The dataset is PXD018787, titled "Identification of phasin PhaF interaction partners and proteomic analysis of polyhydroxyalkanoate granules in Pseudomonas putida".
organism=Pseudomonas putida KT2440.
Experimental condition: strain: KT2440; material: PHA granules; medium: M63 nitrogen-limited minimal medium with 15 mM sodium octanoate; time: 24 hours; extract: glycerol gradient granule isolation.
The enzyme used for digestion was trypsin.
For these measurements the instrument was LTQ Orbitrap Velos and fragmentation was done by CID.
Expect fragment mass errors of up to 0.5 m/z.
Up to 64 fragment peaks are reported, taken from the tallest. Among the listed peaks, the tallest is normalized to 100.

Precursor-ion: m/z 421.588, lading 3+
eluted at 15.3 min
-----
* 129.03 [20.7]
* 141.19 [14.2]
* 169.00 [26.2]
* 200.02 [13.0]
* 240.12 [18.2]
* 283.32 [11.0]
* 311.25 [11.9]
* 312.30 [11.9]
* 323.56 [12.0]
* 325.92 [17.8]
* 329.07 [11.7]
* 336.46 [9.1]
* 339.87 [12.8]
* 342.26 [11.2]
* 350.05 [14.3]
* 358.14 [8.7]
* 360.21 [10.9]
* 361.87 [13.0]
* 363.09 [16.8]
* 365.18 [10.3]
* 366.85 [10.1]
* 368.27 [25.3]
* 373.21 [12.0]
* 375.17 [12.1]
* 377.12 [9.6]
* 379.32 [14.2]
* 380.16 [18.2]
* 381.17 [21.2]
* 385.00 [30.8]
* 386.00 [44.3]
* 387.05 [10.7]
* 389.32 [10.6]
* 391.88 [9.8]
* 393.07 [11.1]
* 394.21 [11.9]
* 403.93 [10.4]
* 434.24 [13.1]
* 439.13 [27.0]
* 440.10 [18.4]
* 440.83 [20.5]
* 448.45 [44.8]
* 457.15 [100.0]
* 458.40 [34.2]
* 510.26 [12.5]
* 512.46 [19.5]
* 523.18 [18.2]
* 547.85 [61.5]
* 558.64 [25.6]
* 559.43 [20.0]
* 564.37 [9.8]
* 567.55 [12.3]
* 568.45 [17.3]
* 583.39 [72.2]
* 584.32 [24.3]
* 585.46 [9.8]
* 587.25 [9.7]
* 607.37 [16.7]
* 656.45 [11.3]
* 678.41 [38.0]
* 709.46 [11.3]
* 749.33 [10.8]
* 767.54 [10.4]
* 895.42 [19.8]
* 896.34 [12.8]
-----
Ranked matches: {"PAAKPAAAKPAAAK": 0.85}
Monoisotopic mass: 1261.7507 Da; Explained intensity: 43%; Cleavages seen: 9 of 13; Neutral mass: 1261.742 Da; Order not shown by the fragments: P5-A7, A13-K14
Peaks accounted for:
m/z 360.21: y4
m/z 457.15: y5 +P
m/z 656.45: y7 +AK
m/z 895.42: y10 +PAA
m/z 448.45: y10++
m/z 512.46: y11++ +K
m/z 547.85: y12++ +A
m/z 583.39: y13++ +A
m/z 169.00: b2 +PA
m/z 240.12: b3 +A
m/z 368.27: b4 +K
m/z 607.37: b7 +PAA
m/z 678.41: b8 +A
m/z 339.87: b8++
m/z 403.93: b9++ +K
m/z 523.18: b12++ +PAA
m/z 129.03: y1-H2O
m/z 896.34: y10 iso1